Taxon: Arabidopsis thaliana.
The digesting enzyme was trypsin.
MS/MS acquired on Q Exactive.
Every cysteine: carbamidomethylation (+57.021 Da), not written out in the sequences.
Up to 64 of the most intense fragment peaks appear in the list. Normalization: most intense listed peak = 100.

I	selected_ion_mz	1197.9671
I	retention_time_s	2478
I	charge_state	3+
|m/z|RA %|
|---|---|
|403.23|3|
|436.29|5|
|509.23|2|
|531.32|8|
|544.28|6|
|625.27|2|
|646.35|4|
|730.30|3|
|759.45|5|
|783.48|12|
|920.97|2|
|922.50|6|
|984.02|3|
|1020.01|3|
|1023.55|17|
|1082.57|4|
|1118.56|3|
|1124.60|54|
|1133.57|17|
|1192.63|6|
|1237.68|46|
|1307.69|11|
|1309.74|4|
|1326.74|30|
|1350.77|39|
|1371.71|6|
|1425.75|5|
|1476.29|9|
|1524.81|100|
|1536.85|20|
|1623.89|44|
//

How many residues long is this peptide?
Residue count: 31.

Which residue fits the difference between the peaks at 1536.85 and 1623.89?
The difference is 87.04, which corresponds to serine (S), residue mass 87.03.

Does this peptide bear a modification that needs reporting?
No reportable modification.

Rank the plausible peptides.
TISNQPPLKFSLPSDNTQSWLLTTYLDKDLR (99%)

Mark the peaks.
  403.23 y_3
  531.32 y_4
  544.28 b_5
  646.35 y_5
  759.45 y_6
  920.97 b_17++
  922.50 y_7
  984.02 y_16++
  1020.01 b_19-NH3++
  1023.55 y_8
  1124.60 y_9
  1133.57 y_19++
  1237.68 y_10
  1309.74 b_12-NH3
  1326.74 b_12
  1350.77 y_11
  1476.29 y_25++
  1524.81 y_26++
  1536.85 y_12
  1623.89 y_13

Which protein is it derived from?
Probable plastid-lipid-associated protein 1, chloroplastic (PAP1, O81439), residues 266 to 296 (other genes whose proteins hold it: 2).